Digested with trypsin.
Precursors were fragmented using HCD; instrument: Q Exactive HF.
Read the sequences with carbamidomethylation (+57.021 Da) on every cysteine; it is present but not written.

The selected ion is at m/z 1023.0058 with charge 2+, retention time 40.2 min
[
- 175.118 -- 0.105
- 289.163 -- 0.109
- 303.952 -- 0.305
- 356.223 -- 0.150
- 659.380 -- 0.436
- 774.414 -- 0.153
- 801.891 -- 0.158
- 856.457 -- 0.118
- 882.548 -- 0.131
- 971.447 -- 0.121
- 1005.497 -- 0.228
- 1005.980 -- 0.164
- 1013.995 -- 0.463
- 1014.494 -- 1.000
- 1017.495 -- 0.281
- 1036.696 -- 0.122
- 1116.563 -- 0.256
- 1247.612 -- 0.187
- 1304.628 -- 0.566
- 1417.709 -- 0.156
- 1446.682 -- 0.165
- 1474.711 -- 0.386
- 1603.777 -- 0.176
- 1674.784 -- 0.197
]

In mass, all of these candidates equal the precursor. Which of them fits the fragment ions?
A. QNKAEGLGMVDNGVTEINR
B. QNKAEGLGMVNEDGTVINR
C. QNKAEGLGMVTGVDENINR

QNKAEGLGMVNEDGTVINR, option B. b and y ions that find a matching peak: 10 for A, 12 for B and 10 for C.

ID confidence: very high
Fragment assignments: 1014.494 is p-NH3^2 | 1304.628 is y12 | 1013.995 is p-H2O^2 | 659.380 is y6 | 1474.711 is y14 | 1017.495 is y9 | 1116.563 is y10 | 1674.784 is y16 | 1247.612 is y11 | 1603.777 is y15 | 1417.709 is y13 | 774.414 is y7 | 289.163 is y2 | 175.118 is y1